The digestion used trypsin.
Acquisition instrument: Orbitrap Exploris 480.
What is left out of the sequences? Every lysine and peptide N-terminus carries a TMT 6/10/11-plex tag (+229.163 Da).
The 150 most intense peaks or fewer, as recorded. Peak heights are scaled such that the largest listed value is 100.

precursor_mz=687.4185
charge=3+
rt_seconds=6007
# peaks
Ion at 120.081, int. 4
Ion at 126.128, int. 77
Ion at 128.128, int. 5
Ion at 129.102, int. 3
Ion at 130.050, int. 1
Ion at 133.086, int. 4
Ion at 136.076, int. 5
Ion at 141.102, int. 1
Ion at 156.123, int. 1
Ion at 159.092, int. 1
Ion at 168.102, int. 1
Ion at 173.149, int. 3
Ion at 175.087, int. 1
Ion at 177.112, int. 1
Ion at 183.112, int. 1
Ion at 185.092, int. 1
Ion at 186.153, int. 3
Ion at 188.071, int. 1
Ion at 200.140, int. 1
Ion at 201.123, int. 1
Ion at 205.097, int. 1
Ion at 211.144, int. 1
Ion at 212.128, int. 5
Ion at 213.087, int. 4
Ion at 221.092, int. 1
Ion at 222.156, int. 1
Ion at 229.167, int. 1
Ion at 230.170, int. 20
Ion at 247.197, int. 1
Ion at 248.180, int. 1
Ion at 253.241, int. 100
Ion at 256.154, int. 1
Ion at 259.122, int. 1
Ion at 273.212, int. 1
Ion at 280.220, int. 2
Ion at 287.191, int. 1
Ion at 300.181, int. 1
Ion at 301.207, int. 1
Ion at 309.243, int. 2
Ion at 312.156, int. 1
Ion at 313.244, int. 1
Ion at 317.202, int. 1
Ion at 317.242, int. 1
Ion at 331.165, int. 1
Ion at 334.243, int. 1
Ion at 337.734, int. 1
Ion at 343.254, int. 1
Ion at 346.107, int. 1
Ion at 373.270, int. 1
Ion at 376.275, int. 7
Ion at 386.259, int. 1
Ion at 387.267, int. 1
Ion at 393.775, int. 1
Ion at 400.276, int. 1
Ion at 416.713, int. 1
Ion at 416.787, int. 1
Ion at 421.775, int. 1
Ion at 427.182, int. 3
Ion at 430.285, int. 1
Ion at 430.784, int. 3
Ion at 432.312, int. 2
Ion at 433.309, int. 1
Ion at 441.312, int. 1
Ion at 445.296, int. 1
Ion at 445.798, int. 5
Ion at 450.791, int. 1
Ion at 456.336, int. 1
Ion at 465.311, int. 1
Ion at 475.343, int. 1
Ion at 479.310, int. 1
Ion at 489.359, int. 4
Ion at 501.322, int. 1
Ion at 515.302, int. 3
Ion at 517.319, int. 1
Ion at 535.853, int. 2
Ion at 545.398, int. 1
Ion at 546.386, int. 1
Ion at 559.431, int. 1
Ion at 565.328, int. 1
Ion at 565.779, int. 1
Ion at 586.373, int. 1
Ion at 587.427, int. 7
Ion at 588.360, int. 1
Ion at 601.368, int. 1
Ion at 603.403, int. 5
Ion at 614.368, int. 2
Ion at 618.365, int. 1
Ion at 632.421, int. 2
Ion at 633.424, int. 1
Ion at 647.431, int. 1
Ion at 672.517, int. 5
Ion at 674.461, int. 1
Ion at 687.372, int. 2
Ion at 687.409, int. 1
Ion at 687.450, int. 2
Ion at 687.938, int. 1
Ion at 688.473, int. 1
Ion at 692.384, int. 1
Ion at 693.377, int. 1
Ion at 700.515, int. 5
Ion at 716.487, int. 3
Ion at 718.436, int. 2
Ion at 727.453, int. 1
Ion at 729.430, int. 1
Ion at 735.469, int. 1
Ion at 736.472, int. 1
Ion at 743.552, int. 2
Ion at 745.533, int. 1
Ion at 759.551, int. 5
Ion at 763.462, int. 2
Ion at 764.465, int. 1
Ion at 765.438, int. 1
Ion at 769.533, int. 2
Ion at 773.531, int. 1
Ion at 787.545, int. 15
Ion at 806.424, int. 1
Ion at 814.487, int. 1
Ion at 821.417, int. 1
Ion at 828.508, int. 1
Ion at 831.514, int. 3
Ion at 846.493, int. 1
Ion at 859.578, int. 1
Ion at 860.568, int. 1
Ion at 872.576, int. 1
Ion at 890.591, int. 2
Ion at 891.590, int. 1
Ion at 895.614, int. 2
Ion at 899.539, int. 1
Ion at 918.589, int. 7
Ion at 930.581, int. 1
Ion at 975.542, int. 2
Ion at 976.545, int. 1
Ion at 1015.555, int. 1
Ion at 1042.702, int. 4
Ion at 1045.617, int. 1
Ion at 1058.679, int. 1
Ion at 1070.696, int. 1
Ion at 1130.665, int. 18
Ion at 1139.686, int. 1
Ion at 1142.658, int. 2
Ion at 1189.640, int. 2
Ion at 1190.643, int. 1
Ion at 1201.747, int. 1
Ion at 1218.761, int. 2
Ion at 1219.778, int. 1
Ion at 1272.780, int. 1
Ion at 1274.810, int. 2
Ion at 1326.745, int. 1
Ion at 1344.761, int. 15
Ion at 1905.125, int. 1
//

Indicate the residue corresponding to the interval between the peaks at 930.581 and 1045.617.
The gap equals 115.036 and corresponds to aspartate (D), which has a residue mass of 115.027.

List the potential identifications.
KISMPDVDLNLK
Estimated confidence: 99%

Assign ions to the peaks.
376.275,y1 +K
489.359,y2 +L
603.403,y3 +N
716.487,y4 +L
831.514,y5 +D
930.581,y6 +V
1045.617,y7 +D
1142.658,y8 +P
587.427,b1 +K
700.515,b2 +I
787.545,b3 +S
918.589,b4 +M
1130.665,b6 +PD
1344.761,b8 +VD
729.430,b9 2+ +L
586.373,y3-NH3
814.487,y5-NH3
769.533,b3-H2O
450.791,b4-H2O 2+
1326.745,b8-H2O
559.431,a1
672.517,a2
759.551,a3
890.591,a4
312.156,internal-PDV
427.182,internal-PDVD
230.170,tag ion
126.128,reporter
128.128,reporter
891.590,a4 iso1

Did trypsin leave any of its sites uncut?
The sequence shows 1: after K1.

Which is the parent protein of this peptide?
Neuroblast differentiation-associated protein AHNAK (AHNAK, Q09666), residues 1322 to 1333.

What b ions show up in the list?
b1, b2, b3, b4, b6, b8 and b9.

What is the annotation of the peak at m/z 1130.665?
For m/z 1130.665, the assignment is b6: the first 6 residues (KISMPD), charge 1+.